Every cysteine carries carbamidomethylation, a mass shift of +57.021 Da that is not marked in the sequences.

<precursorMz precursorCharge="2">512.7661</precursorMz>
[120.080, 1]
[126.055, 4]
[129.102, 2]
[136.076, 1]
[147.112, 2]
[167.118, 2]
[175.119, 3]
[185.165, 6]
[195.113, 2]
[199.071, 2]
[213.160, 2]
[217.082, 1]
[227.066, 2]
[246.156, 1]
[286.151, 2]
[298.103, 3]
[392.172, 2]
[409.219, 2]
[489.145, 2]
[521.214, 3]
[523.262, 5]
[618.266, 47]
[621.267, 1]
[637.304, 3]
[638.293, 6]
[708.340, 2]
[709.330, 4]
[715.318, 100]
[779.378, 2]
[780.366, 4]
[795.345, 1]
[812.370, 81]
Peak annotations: 175.119: y1, 392.172: y3, 521.214: y4, 618.266: y5, 715.318: y6, 812.370: y7, 213.160: b2, 795.345: y7-NH3, 185.165: a2, 167.118: int. PP-CO, 195.113: int. PP
Possible sequences: {"LVPPPECGR": "99%"}
Monoisotopic mass: 1023.5172 Da | Precursor error: +0.5 ppm | Explained intensity: 83% | Cleavages seen: 6 of 8 | Order taken from the database: L1-V2, C7-G8
Further peaks fit a co-eluting peptide: EDAANNYAR/2 at m/z 512.23, with 246.156: y2, 409.219: y3, 523.262: y4, 637.304: y5, 708.340: y6, 779.378: y7

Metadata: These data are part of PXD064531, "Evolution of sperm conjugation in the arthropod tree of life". The sample: organism: Cuerna striata; material: spermatostyles (pooled from several males); extract: SDS-PAGE gel slice, in-gel tryptic digest; fraction: gel slice 2. The digestion used trypsin. The mass spectrometer used for acquisition was Orbitrap Fusion Lumos.